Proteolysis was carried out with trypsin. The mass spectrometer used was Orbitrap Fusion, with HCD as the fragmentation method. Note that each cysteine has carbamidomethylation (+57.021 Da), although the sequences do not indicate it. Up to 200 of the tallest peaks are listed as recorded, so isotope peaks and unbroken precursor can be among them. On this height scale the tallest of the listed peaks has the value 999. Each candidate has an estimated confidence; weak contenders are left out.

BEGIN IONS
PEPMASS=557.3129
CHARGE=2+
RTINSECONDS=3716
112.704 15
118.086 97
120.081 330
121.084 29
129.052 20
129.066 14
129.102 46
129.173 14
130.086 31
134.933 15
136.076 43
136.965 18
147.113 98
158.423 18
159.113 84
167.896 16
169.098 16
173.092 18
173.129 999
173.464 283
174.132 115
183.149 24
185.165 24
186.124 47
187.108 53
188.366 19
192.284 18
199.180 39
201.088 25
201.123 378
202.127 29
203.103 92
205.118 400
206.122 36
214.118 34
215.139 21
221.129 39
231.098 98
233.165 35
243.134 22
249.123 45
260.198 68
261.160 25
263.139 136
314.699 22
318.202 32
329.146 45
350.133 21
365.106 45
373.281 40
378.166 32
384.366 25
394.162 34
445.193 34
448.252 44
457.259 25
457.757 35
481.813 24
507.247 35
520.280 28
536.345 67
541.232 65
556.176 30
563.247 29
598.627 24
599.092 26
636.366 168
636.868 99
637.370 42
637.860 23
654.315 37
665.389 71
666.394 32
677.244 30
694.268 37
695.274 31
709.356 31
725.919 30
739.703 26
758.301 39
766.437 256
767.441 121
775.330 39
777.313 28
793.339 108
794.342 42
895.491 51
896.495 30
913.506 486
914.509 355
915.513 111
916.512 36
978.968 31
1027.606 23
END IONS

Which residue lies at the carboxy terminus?
Lysine [K].

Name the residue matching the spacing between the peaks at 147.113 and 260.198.
The residue mass of leucine or isoleucine (L/I) is 113.084, which matches the gap of 113.085.

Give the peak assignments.
120.081 is imm. F, 121.084 is imm. F 13C, 129.102 is y1-H2O, 130.086 is y1-NH3, 136.076 is imm. Y, 147.113 is y1, 173.129 is a2, 174.132 is a2 13C, 201.123 is b2, 202.127 is b2 13C, 203.103 is internal-TE-CO, 221.129 is internal-FT-CO, 231.098 is internal-TE, 233.165 is internal-LF-CO, 249.123 is internal-FT, 260.198 is y2, 261.160 is internal-LF, 373.281 is y3, 378.166 is internal-FTE, 394.162 is internal-TEY, 448.252 is y7-H2O(2+), 457.259 is y7(2+), 507.247 is internal-TEYI, 536.345 is y4, 541.232 is internal-FTEY, 665.389 is y5, 666.394 is y5 13C, 766.437 is y6, 767.441 is y6 13C, 895.491 is y7-H2O, 896.495 is y7-H2O 13C, 913.506 is y7, 914.509 is y7 13C, 915.513 is y7 13C2, 916.512 is y7 13C3

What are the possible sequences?
SLFTEYIIK
Confidence in the match: confident

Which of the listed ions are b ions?
b2.

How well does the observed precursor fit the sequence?
By calculation the m/z is 557.3132, which means an error of -0.5 ppm.

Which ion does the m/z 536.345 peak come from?
The signal at m/z 536.345 is annotated y4: the last 4 residues (YIIK), charge 1+.